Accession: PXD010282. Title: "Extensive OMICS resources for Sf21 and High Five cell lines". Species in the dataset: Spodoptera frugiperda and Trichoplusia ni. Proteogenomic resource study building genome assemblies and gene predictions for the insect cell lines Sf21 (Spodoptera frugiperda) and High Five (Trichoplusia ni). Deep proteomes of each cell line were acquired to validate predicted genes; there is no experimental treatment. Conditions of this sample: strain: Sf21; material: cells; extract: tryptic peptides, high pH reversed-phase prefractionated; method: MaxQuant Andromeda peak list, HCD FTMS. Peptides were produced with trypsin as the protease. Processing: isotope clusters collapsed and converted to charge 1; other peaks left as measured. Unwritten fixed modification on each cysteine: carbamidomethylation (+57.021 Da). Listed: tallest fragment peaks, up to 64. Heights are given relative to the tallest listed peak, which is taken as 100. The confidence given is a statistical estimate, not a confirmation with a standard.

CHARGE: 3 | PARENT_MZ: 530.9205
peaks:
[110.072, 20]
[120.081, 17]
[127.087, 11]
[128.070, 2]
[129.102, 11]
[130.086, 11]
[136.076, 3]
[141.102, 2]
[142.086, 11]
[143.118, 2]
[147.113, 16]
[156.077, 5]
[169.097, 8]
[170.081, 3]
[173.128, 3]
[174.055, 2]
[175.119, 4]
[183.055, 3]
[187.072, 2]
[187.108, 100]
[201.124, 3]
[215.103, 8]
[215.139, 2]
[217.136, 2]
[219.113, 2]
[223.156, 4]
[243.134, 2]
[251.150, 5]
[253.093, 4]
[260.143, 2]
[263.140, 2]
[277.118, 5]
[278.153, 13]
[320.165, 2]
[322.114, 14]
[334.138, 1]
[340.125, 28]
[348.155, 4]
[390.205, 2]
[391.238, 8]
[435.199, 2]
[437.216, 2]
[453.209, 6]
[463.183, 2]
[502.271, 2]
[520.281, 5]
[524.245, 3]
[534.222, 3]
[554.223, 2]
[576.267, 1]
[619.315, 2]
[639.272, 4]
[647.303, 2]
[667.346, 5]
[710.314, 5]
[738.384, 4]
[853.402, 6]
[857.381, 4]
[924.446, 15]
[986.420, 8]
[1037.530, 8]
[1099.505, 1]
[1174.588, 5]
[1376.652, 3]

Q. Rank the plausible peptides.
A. DVSDHLADAFELMK
Certainty: confident

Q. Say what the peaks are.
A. 187.108 = a2 | 340.125 = internal SDH | 110.072 = Imm-H | 120.081 = Imm-F | 147.113 = y1 | 924.446 = y8 | 322.114 = internal SDH-18 | 278.153 = y2 | 129.102 = y1-18 | 130.086 = y1-17 | 391.238 = y3 | 215.103 = b2 | 1037.530 = y9 | 453.209 = internal SDHL | 853.402 = y7 | 277.118 = internal FE | 520.281 = y4 | 1174.588 = y10 | 251.150 = internal HL | 667.346 = y5 | 738.384 = y6 | 223.156 = internal HL-28 | 253.093 = internal DH | 348.155 = internal AFE | 1376.652 = y12 | 463.183 = internal DAFE | 390.205 = internal FEL | 243.134 = internal EL | 187.072 = internal AD | 437.216 = internal DHLA | 219.113 = internal AF | 260.143 = y2-18 | 215.139 = internal EL-28 | 554.223 = b5 | 502.271 = y4-18 | 334.138 = internal DAF

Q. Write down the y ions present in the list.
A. y1, y2, y3, y4, y5, y6, y7, y8, y9, y10 and y12.

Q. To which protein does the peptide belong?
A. Beta-hexosaminidase (fdl, B1P868, Spodoptera frugiperda), residues 133 to 146.